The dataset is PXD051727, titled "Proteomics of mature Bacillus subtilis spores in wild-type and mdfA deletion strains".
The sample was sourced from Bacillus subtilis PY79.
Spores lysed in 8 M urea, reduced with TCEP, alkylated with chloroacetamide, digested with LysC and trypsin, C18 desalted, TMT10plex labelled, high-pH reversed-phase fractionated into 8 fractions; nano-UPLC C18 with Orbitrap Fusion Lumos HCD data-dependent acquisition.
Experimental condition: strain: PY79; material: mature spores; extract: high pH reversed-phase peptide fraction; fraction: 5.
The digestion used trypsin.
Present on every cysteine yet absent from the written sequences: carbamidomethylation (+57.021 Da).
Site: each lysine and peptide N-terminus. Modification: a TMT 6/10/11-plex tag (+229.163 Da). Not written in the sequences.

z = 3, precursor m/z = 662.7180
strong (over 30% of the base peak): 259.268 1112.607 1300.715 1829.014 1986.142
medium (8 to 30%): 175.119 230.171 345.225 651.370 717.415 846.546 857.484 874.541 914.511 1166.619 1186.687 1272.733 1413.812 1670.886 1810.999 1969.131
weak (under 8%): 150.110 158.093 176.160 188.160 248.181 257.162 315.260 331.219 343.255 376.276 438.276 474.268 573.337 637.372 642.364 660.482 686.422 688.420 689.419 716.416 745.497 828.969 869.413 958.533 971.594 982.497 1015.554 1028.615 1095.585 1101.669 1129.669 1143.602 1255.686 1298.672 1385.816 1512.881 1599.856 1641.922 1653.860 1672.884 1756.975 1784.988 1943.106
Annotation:
175.119	y1
345.225	y3
474.268	y4
573.337	y5
686.422	y6
857.484	y8
958.533	y9
1015.554	y10
1112.607	y11
1298.672	y13
331.219	b1
745.497	b3
874.541	b4
971.594	b5
1028.615	b6
1129.669	b7
1186.687	b8
1413.812	b10
1512.881	b11
1641.922	b12
158.093	y1-NH3
257.162	y2-NH3
1095.585	y11-NH3
660.482	a2
846.546	a4
1101.669	a7
1385.816	a10
1986.142	precursor
230.171	tag ion
Likeliest peptide: TKGEPGTGNIVEAVR
P(correct): 0.99
PTMs: only the fixed ones
Chemical formula: C80[13C]8H150N22[15N]2O27
Mass error: +0.5 ppm
Explained intensity: 46%
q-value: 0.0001
Observed mass: 1985.132 Da
Stretches of unproven order: A13-V14